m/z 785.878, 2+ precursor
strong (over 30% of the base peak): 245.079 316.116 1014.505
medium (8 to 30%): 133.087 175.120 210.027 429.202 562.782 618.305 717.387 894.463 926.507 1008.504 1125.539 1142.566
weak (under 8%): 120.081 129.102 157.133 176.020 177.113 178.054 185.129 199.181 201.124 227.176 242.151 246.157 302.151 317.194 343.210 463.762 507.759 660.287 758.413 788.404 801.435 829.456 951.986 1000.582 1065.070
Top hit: DEALQPEAVWDAAR - 99%
Modified residues: none
Monoisotopic mass: 1569.7423 Da
Share of listed intensity explained: 66%
Bonds covered: 9 of 13
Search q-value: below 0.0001
Measured neutral mass: 1569.741 Da
Residues the ladder does not order: D1-E2, P6-E7, A8-V9, W10-D11
Identified fragments: 175.120 y1, 246.157 y2, 317.194 y3, 618.305 y5, 788.404 y7, 1014.505 y9, 507.759 y9^2, 1142.566 y10, 245.079 b2, 316.116 b3, 429.202 b4, 1125.539 y10-17, 562.782 y10-18^2, 157.133 AL-28 internal, 185.129 AL internal, 242.151 LQ internal

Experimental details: Protease for the digest: trypsin. The measurements were made on Q Exactive.